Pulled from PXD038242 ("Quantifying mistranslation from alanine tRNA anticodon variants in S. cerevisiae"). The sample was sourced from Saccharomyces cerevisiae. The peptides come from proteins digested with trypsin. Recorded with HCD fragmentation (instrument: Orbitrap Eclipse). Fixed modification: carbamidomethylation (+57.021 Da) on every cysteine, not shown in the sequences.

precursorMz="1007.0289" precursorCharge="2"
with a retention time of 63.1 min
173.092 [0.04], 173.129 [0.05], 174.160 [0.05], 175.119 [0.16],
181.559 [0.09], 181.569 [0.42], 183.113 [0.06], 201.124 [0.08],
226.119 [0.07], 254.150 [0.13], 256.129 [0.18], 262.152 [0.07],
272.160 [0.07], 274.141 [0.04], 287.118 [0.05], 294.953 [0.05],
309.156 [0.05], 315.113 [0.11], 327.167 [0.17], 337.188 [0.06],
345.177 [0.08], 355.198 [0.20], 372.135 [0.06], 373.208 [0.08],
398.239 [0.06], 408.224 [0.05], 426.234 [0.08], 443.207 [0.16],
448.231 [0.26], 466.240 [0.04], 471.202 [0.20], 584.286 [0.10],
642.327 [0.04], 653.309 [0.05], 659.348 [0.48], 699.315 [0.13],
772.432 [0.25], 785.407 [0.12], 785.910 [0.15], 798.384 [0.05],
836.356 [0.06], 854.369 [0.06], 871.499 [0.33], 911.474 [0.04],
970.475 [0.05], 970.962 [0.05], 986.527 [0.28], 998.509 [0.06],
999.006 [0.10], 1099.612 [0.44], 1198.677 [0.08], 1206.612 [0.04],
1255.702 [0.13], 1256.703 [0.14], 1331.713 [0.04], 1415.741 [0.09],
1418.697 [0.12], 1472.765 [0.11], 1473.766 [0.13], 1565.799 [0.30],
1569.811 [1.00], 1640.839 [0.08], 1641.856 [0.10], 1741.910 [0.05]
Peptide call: VTATAPGCGVIDVLPNSVSR
Confidence: 99%
PTMs: only the fixed ones; Formula: C85H145N25O29S; Precursor error: +3.6 ppm; Backbone bonds with an ion: 16 of 19; Protein match: Phosphatidylinositol 4-kinase STT4 (STT4, P37297); Residues: 1683-1702; Organism: Saccharomyces cerevisiae; Precursor neutral mass: 2012.043 Da
What each peak is: TA internal 173.09 | a2 173.13 | y1 175.12 | b2-H2O 183.11 | b2 201.12 | APG internal 226.12 | b3-H2O 254.15 | TAT-H2O internal 256.13 | y2 262.15 | b3 272.16 | TAT internal 274.14 | PGC internal 315.11 | TAPG internal 327.17 | TATA internal 345.18 | b4-H2O 355.20 | PGCG internal 372.14 | b4 373.21 | b5-H2O 426.23 | PGCGV internal 471.20 | PGCGVI internal 584.29 | y6-NH3 642.33 | y6 659.35 | y7 772.43 | y15++ 785.41 | y15++ isotope 785.91 | y8 871.50 | y9 986.53 | p-NH3++ 998.51 | p-NH3++ isotope 999.01 | y10 1099.61 | y11 1198.68 | y12 1255.70 | y12 isotope 1256.70 | y13 1415.74 | y14 1472.77 | y14 isotope 1473.77 | b16 1565.80 | y15 1569.81 | y16 1640.84 | y16 isotope 1641.86